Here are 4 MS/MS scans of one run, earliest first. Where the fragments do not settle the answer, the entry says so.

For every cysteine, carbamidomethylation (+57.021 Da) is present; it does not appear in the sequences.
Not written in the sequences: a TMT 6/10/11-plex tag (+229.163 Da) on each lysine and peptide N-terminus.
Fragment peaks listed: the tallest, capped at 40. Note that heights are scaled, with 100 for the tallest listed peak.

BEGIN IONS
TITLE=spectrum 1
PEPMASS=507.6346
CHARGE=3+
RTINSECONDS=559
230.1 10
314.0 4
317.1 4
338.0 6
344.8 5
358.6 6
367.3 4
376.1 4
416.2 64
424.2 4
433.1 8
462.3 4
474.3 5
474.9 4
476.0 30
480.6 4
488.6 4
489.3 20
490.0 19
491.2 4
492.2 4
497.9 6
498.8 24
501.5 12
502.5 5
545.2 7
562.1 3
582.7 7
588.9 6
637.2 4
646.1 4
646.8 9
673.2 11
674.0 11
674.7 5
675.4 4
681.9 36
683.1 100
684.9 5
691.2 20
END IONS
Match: no peptide assigned

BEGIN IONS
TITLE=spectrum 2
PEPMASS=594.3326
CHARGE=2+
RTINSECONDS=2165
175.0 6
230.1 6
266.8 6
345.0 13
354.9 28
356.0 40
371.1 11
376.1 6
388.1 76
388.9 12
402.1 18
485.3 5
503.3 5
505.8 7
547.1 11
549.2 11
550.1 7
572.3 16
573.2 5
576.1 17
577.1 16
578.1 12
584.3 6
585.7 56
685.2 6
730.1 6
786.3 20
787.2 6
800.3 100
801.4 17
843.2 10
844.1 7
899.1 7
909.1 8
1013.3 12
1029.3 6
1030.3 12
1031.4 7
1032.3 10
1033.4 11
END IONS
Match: DINLDVNR (0.90)
Modifications: only the fixed ones; Calculated monoisotopic mass: 1186.6509 Da; Matched intensity: 46%; Bonds covered: 6 of 7; From protein: Valine--tRNA ligase (VARS1, P26640)
Annotation:
m/z 175.0: y1+
m/z 388.1: y3+
m/z 730.1: y6+
m/z 843.2: y7+
m/z 345.0: b1+
m/z 572.3: b3+
m/z 685.2: b4+
m/z 800.3: b5+
m/z 1013.3: b7+
m/z 371.1: y3-NH3+
m/z 388.9: y3+ 13C
m/z 573.2: b3+ 13C
m/z 801.4: b5+ 13C
m/z 844.1: y7+ 13C

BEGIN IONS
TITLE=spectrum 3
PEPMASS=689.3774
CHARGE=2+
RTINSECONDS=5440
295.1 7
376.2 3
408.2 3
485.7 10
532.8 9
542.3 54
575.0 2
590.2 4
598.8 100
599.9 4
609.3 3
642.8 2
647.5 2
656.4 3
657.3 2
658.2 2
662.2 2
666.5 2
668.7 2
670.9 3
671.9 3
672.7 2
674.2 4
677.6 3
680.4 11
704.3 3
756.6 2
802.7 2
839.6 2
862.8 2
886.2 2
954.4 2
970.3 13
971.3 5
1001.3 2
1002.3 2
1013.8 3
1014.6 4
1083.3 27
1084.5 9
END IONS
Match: unassigned

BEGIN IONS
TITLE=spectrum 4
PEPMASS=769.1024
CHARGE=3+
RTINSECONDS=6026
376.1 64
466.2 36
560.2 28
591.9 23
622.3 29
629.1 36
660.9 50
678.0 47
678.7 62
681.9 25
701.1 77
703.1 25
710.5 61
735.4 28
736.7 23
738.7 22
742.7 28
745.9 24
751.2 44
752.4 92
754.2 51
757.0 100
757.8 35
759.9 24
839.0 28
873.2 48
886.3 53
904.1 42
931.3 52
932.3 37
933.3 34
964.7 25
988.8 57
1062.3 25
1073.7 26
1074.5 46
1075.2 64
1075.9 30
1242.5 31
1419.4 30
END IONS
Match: unidentified

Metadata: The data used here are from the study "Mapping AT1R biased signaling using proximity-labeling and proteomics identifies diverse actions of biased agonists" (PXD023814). Organism of origin: Homo sapiens. The protease here was trypsin. MS2 fragmentation method: CID. Fragment m/z values are accurate only to about 0.5.